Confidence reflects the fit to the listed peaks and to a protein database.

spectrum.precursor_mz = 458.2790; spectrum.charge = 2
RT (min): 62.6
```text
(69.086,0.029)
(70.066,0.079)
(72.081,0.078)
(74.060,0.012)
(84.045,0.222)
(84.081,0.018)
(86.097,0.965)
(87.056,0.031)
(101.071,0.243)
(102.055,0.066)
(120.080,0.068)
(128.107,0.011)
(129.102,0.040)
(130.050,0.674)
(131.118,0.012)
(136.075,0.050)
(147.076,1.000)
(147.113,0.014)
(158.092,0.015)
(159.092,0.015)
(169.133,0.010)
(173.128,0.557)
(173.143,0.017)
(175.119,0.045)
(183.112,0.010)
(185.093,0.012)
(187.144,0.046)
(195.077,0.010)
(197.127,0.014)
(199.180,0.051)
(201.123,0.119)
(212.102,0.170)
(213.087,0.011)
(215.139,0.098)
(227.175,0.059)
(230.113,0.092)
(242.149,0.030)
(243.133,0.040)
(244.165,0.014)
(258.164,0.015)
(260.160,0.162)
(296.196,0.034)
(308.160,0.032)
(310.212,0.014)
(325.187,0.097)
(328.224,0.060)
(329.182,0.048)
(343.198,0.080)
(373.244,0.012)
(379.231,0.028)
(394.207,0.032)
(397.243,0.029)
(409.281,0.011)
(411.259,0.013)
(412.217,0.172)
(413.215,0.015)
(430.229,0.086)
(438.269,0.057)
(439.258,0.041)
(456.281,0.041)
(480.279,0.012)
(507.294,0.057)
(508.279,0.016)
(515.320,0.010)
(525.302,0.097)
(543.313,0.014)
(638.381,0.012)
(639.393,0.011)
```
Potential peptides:
1) SIQTILLQ (secure, 99%)
Modified residues: none
Monoisotopic mass: 914.5437 Da
Error: -0.3 ppm
Backbone bonds with an ion: 6 of 7
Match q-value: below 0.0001
Protein match: Glucosylceramidase (PHATRDRAFT_54536, B7G0E9)
Position in protein: 852-859
Measured neutral mass: 914.543 Da
Ion assignments: y1 at 147.076 | y2 at 260.160 | y3 at 373.244 | b2 at 201.123 | b3 at 329.182 | b4 at 430.229 | b5 at 543.313 | y1-NH3 at 130.050 | y2-H2O at 242.149 | y2-NH3 at 243.133 | b2-H2O at 183.112 | b4-H2O at 412.217 | b5-H2O at 525.302 | b6-H2O at 638.381 | a2 at 173.128 | a5 at 515.320 | internal TI-CO at 187.144 | internal TI-H2O at 197.127 | internal IL-CO at 199.180 | internal QT-H2O at 212.102 | internal TI at 215.139 | internal IL at 227.175 | internal QT at 230.113 | internal TIL-H2O at 310.212 | internal IQT-H2O at 325.187 | internal TIL at 328.224 | internal IQT at 343.198 | internal IQTI at 456.281 | immonium T at 74.060 | immonium Q-NH3 at 84.045 | immonium L/I at 86.097 | immonium Q at 101.071

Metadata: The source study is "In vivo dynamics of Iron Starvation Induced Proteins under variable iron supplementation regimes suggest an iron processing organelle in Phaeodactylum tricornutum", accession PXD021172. Organism(s): Phaeodactylum tricornutum. Digestion was done with trypsin. Spectrometer: Q Exactive Plus.